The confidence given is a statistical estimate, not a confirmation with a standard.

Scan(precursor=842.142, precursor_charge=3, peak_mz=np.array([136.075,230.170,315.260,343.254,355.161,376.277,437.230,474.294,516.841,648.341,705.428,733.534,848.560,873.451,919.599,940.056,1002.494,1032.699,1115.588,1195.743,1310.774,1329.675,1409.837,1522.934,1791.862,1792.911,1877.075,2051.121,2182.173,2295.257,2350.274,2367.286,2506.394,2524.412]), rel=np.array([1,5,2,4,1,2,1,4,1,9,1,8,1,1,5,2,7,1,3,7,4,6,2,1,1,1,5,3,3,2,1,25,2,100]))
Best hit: [+229.1629]-LMC[+71.0371]PQEIVDYIADK[+229.1629]K[+229.1629] (99%)
Modifications: a TMT 6/10/11-plex tag on the N-terminus, propionamide on C3, a TMT 6/10/11-plex tag on K14 and a TMT 6/10/11-plex tag on K15
Chemical formula: C105[13C]12H193N22[15N]3O31S2
Cleavages seen: 13 of 14
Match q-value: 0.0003
Source protein: Acyl carrier protein, mitochondrial (Ndufab1, Q9CR21)
Organism: Mus musculus
Observed mass: 2523.404 Da
Residues whose order the peaks leave open: P4-Q5
Peak identities: 2524.412: prec | 648.341: b3 | 733.534: y2 | 1002.494: b6 | 1195.743: y6 | 1329.675: b9 | 919.599: y4 | 1877.075: y12 | 230.170: tag ion | 1310.774: y7 | 474.294: b2 | 343.254: b1 | 1115.588: b7 | 2182.173: y14 | 2051.121: y13 | 1409.837: y8 | 315.260: a1 | 376.277: y1 | 848.560: y3 | 705.428: y8 2+ | 1522.934: y9 | 136.075: immonium Y | 516.841: y5 2+ | 355.161: int. PQE | 873.451: b5

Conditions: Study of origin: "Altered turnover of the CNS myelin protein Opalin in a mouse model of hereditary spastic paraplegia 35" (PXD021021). Sample: Mus musculus. The sample: material: brain myelin; mixed conditions: wild type and FA2H knockout at 6, 13 and 17 months. Proteolytic enzyme: trypsin. Instrument used: LTQ Orbitrap Velos. The software merged each recognised isotope cluster into one peak at charge 1.